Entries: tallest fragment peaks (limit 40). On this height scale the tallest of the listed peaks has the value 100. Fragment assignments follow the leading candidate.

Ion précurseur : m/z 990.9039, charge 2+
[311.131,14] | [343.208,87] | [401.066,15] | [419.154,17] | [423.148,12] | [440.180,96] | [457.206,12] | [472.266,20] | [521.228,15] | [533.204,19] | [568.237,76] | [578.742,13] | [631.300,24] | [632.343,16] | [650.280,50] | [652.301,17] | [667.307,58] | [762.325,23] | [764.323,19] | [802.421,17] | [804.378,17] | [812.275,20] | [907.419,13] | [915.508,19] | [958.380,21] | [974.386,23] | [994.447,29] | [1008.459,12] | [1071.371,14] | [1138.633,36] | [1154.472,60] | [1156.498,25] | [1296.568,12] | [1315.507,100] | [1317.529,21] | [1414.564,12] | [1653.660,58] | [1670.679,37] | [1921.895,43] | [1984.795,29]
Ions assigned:
440.180: b4
343.208: y3
568.237: b5
1154.472: y9
1653.660: y13-NH3
667.307: b6
650.280: b6-NH3
1670.679: y13
994.447: y8
631.300: y5
762.325: y12-H2O++
311.131: b3
907.419: y7
423.148: b4-NH3
Putative peptide: N(-nh3)NVEQVC(cam)C(cam)SFEC(cam)QPAR - 35%; else NN(-nh3)VEQVC(cam)C(cam)SFEC(cam)QPAR - 35%; else another sequence or form - 30%
These differ only in where the modification sits.
Observed mass: 1979.793 Da

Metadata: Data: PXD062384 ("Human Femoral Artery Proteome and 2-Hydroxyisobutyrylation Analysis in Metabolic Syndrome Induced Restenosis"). Origin (species): Homo sapiens. Cleaved with trypsin. Mass spectrometer used: timsTOF Pro. Fragment m/z values are singly charged equivalents where a charge could be assigned, and as recorded otherwise.